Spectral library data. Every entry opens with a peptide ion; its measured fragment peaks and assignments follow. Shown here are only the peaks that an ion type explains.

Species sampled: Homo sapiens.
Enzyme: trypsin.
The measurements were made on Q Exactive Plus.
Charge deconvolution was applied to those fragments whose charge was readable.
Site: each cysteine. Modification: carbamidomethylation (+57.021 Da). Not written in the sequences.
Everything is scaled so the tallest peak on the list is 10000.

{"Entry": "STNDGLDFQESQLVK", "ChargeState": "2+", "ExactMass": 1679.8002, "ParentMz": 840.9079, "mz": [120.08,129.10,130.09,147.11,161.09,171.08,189.09,229.15,246.18,286.14,287.10,359.26,418.15,457.17,458.15,520.20,574.35,703.39,814.42,831.45,978.52,1075.53,1093.55,1206.63,1263.66], "relInt": [1881,2363,1454,3186,1442,1105,2413,3889,1236,813,1611,1347,1061,482,983,476,3891,3064,912,2136,6476,1185,10000,1186,4141], "annotation": ["imm. F","y1-H2O","y1-NH3","y1","a2","b2-H2O","b2","y2-NH3","y2","int DGL","int NDG","y3","b4","b5-H2O","b5-NH3","int DFQE","y5","y6","y7-NH3","y7","y8","y9-H2O","y9","y10","y11"]}
Match confidence: 99%